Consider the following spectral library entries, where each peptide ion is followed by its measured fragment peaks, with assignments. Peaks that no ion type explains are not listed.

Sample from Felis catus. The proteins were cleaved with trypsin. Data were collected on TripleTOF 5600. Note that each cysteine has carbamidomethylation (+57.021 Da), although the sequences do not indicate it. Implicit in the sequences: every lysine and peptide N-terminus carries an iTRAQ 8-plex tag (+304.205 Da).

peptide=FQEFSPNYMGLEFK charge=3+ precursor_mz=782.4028
104.054 108 imm. M
136.076 869 imm. Y
375.164 225 internal PNY
424.278 118 a1
451.314 845 y1
452.277 526 b1
580.341 340 b2
598.387 646 y2
709.379 999 b3
709.415 222 y3-H2O
727.434 349 y3
840.505 133 y4
856.446 643 b4
897.527 111 y5
925.472 389 b5-H2O
943.480 578 b5
1028.575 153 y6
1126.584 101 a7
1154.571 509 b7
1317.667 169 b8
Assignment confidence: 99%

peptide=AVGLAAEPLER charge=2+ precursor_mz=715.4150
158.091 139 y1-NH3
175.119 999 y1
305.211 337 cleaved tag
376.248 746 b1
475.316 323 b2
497.279 201 y4-NH3
514.300 676 y4
532.341 303 b3
645.425 218 b4
785.424 184 y7
916.550 201 b7
955.534 151 y9
1054.577 386 y10
Assignment confidence: 99%

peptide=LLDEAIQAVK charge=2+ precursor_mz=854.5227
390.294 225 a1
418.285 586 b1
451.319 644 y1
531.375 580 b2
550.388 354 y2
621.418 299 y3
646.393 726 b3
732.443 161 y4-NH3
747.446 194 a4
749.475 322 y4
775.456 193 b4
846.477 999 b5
862.572 454 y5
933.592 193 y6
959.584 463 b6
1062.630 161 y7
1140.657 162 b8-H2O
1158.646 678 b8
1177.653 258 y8
1239.744 139 b9-H2O
1257.725 451 b9
1290.755 677 y9
Assignment confidence: 99%

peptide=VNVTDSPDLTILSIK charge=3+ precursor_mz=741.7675
404.274 534 b1
451.313 999 y1
518.319 337 b2
564.401 255 y2
617.389 316 b3
651.427 352 y3
718.442 144 b4
764.507 206 y4
833.460 276 b5
902.490 87 b6-H2O
903.475 133 b6-NH3
910.495 87 y14^2
920.486 394 b6
1132.582 265 b8
1329.700 88 b10-NH3
Assignment confidence: 99%

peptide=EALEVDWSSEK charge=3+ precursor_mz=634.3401
102.055 98 imm. E
159.092 999 imm. W
305.211 210 cleaved tag
434.250 880 b1
451.315 655 y1
477.297 92 a2
505.286 935 b2
562.357 75 y2-H2O
580.351 160 y2
590.369 152 a3
618.377 548 b3
649.382 80 y3-H2O
667.382 677 y3
736.400 57 y4-H2O
747.406 796 b4
754.426 309 y4
846.486 116 b5
961.517 495 b6
1055.512 62 y6
Assignment confidence: 99%